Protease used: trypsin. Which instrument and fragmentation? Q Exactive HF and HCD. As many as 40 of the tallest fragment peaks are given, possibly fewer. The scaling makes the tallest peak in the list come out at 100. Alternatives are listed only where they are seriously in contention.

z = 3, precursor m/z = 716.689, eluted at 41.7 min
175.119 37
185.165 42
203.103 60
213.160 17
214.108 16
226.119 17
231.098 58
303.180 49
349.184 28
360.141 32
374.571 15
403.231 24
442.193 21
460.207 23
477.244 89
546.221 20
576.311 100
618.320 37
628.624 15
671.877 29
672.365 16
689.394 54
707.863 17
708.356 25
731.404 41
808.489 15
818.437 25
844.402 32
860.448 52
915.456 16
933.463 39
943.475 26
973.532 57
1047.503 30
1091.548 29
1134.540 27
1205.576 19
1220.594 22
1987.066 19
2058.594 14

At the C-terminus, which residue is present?
That is arginine (R).

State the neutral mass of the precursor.
Neutral mass: 2147.045 Da; formula: (m/z − 1.00728) × 3.

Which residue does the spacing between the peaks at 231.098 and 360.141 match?
It works out to 129.043, which fits glutamate (E) (residue mass 129.043).

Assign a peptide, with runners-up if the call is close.
1) TEELNKEVASNS(+27.99)ELVQSSR (confidence 90%)

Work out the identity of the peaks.
175.119 y(1), 185.165 int LV-CO, 203.103 a(2), 213.160 int LV, 231.098 b(2), 349.184 y(3), 360.141 b(3), 477.244 y(4), 576.311 y(5), 672.365 y(6)-NH3, 689.394 y(6), 818.437 y(7), 844.402 b(7), 915.456 y(8)-H2O, 933.463 y(8), 943.475 b(8), 1047.503 y(9), 1134.540 y(10), 1205.576 y(11)

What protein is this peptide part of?
Keratin, type I cytoskeletal 16 (KRT16, P08779, Homo sapiens), residues 312 to 330.

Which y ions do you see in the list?
y1, y3, y4, y5, y6, y7, y8, y9, y10 and y11.